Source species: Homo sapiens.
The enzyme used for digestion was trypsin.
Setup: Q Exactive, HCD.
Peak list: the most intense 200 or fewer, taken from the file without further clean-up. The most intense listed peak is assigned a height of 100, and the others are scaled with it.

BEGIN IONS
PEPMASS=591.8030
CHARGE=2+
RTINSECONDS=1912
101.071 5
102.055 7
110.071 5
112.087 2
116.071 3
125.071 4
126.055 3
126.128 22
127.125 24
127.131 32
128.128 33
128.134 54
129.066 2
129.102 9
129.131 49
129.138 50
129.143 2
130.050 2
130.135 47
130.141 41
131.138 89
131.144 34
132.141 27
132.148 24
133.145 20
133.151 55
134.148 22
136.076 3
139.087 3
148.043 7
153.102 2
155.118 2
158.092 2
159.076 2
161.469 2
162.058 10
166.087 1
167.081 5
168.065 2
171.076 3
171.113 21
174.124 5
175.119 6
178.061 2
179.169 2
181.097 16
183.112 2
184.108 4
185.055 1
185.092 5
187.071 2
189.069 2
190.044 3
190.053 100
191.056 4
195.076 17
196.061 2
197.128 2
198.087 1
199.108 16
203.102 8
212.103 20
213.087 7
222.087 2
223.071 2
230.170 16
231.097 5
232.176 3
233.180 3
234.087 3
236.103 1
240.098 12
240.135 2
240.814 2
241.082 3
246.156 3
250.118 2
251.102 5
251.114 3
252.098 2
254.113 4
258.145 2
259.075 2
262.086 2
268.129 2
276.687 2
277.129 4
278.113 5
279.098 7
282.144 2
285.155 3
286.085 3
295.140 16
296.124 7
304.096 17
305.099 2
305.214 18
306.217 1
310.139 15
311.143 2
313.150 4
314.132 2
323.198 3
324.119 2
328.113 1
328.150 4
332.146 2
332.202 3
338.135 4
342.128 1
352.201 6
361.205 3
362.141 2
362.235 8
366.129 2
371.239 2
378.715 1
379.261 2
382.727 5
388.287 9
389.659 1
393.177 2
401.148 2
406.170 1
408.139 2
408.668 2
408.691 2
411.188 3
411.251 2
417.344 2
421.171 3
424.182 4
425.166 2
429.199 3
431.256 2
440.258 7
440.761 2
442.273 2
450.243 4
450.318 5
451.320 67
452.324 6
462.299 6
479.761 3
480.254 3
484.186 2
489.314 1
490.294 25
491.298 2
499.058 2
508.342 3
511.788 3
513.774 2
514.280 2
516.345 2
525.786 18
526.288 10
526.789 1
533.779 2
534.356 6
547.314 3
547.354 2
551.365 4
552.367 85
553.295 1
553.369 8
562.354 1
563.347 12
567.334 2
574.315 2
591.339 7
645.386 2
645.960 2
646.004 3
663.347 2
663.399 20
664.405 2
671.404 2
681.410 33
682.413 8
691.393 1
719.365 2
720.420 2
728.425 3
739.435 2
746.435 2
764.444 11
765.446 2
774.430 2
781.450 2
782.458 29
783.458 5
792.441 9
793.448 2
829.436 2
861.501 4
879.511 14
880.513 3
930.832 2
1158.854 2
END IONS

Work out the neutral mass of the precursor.
With 1.00728 as the proton mass, (m/z − 1.00728) × 2 = 1181.591 Da.

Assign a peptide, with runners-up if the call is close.
[Acetyl]-M[Oxidation]NPTETK[TMTpro]
Probability correct: 99%

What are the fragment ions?
451.32: y1+ +K[TMTpro]
552.37: y2+ +T
681.41: y3+ +E
782.46: y4+ +T
879.51: y5+ +P
440.26: y5++
190.05: b1+ +[Acetyl]-M[Oxidation]
304.10: b2+ +N
401.15: b3+ +P
534.36: y2-H2O+
663.40: y3-H2O+
764.44: y4-H2O+
382.73: y4-H2O++
861.50: y5-H2O+
431.26: y5-H2O++
240.10: b2-CH4SO+
286.09: b2-H2O+
484.19: b4-H2O+
162.06: a1+
171.11: PT-CO internal
181.10: PT-H2O internal
184.11: NP-CO internal
199.11: PT internal
203.10: TE-CO internal
212.10: NP internal
213.09: TE-H2O internal
231.10: TE internal
295.14: NPT-H2O internal
310.14: PTE-H2O internal
313.15: NPT internal
314.13: TET-H2O internal
328.15: PTE internal
332.15: TET internal
429.20: PTET internal
102.06: imm. E
305.21: cleaved tag
126.13: reporter ion
127.13: reporter ion
127.13: reporter ion
128.13: reporter ion
128.13: reporter ion
129.13: reporter ion
129.14: reporter ion
129.14: reporter ion
130.14: reporter ion
130.14: reporter ion
131.14: reporter ion
131.14: reporter ion
132.14: reporter ion
132.15: reporter ion
133.15: reporter ion
133.15: reporter ion
134.15: reporter ion
191.06: b1+ 13C
305.10: b2+ 13C
306.22: cleaved tag 13C
311.14: PTE-H2O internal 13C
440.76: y5++ 13C
452.32: y1+ 13C
553.37: y2+ 13C
664.41: y3-H2O+ 13C
682.41: y3+ 13C
765.45: y4-H2O+ 13C
783.46: y4+ 13C
880.51: y5+ 13C

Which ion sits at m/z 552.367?
It is y2+ at m/z 552.367: the last 2 residues (TK), charge 1+.